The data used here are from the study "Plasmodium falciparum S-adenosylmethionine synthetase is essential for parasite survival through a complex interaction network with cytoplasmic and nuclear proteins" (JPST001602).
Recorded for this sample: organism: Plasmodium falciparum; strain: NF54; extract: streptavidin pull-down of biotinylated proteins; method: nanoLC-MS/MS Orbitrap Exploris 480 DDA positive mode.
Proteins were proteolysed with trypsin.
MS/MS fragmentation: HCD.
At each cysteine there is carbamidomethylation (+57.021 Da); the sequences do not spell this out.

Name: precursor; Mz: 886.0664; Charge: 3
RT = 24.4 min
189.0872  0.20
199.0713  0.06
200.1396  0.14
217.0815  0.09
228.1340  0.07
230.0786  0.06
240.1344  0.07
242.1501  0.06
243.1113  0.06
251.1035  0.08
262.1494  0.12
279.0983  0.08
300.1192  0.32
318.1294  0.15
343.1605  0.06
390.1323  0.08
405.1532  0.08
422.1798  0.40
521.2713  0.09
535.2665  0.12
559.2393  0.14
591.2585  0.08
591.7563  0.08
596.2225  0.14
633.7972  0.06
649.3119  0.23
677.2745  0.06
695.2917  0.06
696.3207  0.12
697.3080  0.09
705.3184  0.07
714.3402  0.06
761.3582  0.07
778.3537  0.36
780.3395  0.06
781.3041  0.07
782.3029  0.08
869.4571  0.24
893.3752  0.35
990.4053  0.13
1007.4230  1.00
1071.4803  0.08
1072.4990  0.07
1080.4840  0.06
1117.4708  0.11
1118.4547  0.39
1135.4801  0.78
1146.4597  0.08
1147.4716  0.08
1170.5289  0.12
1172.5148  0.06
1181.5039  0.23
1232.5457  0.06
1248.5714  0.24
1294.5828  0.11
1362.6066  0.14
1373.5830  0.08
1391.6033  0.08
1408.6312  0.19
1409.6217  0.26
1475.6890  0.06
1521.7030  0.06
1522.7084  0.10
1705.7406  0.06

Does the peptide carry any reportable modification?
None to report.

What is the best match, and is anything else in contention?
TSEYDVEKNDLNIQNDENICSR, near certain

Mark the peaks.
ion	m/z
b2	189.0872
internal SE-18	199.0713
internal LN-28	200.1396
internal SE	217.0815
internal LN	228.1340
internal ND	230.0786
internal IQ	242.1501
internal QN	243.1113
internal YD-28	251.1035
y2	262.1494
internal YD	279.0983
b3-18	300.1192
b3	318.1294
internal NDL	343.1605
y3-17	405.1532
y3	422.1798
y4	535.2665
y9-18^2	559.2393
b10^2	591.2585
b10^2+i	591.7563
b5	596.2225
y5	649.3119
b6-18	677.2745
b6	695.2917
b13^2	761.3582
y6	778.3537
y7	893.3752
y8-17	990.4053
y8	1007.4230
y9-18	1117.4708
y9-17	1118.4547
y9	1135.4801
b10	1181.5039
b21-18^2	1232.5457
y10	1248.5714
b11	1294.5828
y11	1362.6066
b12-17	1391.6033
b12	1408.6312
y12	1475.6890
b13	1521.7030
b13+i	1522.7084

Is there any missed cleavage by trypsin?
It contains 1, located after K8.

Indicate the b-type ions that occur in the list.
b2, b3, b5, b6, b10, b11, b12 and b13.

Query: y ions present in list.
y2, y3, y4, y5, y6, y7, y8, y9, y10, y11 and y12.